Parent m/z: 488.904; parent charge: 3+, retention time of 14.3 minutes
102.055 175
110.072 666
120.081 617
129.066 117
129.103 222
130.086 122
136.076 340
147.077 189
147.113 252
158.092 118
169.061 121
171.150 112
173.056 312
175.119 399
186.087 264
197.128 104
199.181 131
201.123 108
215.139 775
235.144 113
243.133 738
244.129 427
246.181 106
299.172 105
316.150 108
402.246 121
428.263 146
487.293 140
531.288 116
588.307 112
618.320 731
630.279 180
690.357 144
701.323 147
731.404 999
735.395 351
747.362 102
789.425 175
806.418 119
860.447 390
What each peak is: -
Interpretation: unidentified

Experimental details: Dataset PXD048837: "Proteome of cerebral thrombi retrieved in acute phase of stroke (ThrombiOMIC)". The sample material stems from Homo sapiens. Experimental condition: material: cerebral thrombus; clinical group: acute ischemic stroke with large vessel occlusion; treatment: mechanical thrombectomy; extract: gel portion 130-40 kDa, in-gel tryptic digest. Proteins were proteolysed with trypsin. The instrument was Q Exactive, and the fragmentation method was HCD.